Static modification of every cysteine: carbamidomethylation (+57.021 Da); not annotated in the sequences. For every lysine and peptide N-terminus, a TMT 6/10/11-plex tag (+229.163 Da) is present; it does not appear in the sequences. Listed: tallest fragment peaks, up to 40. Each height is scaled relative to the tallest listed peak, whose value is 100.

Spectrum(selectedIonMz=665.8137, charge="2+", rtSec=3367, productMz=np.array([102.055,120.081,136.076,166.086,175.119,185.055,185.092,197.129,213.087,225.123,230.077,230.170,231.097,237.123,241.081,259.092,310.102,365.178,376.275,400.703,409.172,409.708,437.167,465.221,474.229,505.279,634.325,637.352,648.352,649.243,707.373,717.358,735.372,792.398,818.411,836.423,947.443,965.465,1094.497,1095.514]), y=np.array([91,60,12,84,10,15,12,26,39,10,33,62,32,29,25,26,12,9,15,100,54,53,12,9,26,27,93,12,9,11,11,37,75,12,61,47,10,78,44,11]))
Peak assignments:
166.09: y1 +F
237.12: y2 +A
505.28: b3 +STS
634.33: b4 +E
735.37: b5 +T
836.42: b6 +T
965.47: b7 +E
1094.50: b8 +E
717.36: b5-H2O
818.41: b6-H2O
947.44: b7-H2O
707.37: a5
213.09: internal-ET-H2O
231.10: internal-ET
241.08: internal-EE-H2O
259.09: internal-EE
102.06: imm(E)
120.08: imm(F)
230.17: tag ion
Putative peptide: STSETTEEAF
Reliability: very high, 99%
PTMs: only the fixed ones
Error: -0.8 ppm
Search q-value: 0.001
Precursor neutral mass: 1329.613 Da
Cleavage: one end was not made by the enzyme

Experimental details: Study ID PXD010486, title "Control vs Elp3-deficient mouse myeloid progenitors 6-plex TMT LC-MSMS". Species sampled: Mus musculus. The study asks how loss of the tRNA-modifying Elongator subunit Elp3 changes the proteome of mouse bone marrow myeloid progenitors. Three pooled control (Elp3fl/fl) and three Elp3-deficient (Elp3fl/fl vav-iCre) samples were labelled with TMT 6-plex, combined and analysed together. Sample details: material: bone marrow myeloid progenitor cells (Lineage- Sca1- Kit+); genotypes mixed: control (Elp3 floxed) and Elp3-deficient (Elp3 floxed vav-iCre), 3 each. Digestion protease: trypsin. Instrument | Q Exactive.